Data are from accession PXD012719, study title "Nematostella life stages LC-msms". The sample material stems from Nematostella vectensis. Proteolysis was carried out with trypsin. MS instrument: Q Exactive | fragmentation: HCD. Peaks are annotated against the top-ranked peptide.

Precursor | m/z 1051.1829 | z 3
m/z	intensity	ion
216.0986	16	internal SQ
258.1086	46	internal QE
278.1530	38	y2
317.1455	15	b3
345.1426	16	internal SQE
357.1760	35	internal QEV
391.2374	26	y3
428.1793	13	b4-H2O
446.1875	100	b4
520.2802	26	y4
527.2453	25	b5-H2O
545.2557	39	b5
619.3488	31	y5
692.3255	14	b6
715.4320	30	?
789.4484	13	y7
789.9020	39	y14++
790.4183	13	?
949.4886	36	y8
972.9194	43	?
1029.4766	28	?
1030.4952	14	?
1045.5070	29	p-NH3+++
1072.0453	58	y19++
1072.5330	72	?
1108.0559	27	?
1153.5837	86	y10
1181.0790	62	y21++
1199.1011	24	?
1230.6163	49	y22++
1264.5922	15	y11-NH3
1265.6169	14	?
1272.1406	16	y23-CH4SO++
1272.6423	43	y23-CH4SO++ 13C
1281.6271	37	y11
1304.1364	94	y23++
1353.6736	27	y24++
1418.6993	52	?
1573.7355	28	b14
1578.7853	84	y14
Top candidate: TSQEVFVM(+15.99)APHSKDPSIQGFC(+57.02)GIVEIMK
Confidence in the match: 99%
Mass error: +2.6 ppm
Bonds covered: 15 of 27
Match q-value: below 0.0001
Observed mass: 3150.527 Da